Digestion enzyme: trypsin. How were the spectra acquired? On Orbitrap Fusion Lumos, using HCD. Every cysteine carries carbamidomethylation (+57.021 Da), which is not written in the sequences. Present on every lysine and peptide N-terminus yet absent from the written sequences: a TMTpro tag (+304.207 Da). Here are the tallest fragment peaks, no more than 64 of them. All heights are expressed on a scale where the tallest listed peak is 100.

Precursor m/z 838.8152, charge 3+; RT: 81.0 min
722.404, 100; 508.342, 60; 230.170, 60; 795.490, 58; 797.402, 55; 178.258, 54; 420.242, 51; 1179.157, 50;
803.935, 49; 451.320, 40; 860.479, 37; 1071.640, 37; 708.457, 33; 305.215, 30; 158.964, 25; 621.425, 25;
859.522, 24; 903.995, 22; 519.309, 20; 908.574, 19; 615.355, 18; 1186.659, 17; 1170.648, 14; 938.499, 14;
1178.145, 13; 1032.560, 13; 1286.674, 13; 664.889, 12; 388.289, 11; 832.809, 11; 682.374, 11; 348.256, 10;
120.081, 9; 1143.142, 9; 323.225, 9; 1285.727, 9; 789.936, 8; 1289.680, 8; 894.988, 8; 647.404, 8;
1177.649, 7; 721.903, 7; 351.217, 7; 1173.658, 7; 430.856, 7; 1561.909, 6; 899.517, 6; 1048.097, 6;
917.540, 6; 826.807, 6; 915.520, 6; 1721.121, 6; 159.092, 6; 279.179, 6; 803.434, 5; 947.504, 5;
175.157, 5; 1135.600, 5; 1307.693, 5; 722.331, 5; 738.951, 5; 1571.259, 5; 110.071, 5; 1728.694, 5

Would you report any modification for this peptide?
No, none to report.

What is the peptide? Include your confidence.
1) DVYDKVDYLSSLGK, very high, 99%

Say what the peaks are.
cleaved tag (305.215), b1 (420.242), y1 (451.320), y2 (508.342), b2 (519.309), b5++ (615.355), y3 (621.425), internal-DKV (647.404), b6++ (664.889), b3 (682.374), y4 (708.457), b7++ (722.404), y5 (795.490), b4 (797.402), b8++ (803.935), precursor-H2O+++ (832.809), y10++ (859.522), b9++ (860.479), b10-H2O++ (894.988), b10++ (903.995), y6 (908.574), b11-H2O++ (938.499), b11++ (947.504), b13++ (1032.560), y13++ (1048.097), y7 (1071.640), y8 (1186.659), y9 (1285.727)

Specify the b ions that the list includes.
b1, b2, b3, b4, b5, b6, b7, b8, b9, b10, b11 and b13.